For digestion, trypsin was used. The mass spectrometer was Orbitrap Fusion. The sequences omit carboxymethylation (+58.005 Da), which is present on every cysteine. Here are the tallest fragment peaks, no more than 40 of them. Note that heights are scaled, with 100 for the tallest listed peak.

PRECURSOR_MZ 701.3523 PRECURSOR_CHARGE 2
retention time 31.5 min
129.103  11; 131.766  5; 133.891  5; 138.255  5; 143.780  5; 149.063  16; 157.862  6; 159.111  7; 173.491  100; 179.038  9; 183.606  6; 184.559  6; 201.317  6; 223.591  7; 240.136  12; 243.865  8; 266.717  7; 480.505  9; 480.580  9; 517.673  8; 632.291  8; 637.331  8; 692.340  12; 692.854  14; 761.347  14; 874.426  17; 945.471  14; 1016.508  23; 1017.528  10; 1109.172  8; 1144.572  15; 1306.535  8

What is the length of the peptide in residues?
12 residues.

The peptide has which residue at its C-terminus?
Arginine, i.e. R.

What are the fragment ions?
y5 632.291; y6 761.347; y7 874.426; y8 945.471; y9 1016.508; y10 1144.572; b2-18 240.136; parent-18^2 692.340; parent-17^2 692.854

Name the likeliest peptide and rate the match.
EKQAALEEEQAR, 99%

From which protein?
Phosphatidylinositol-binding clathrin assembly protein (PICALM, Q13492), residues 323 to 334.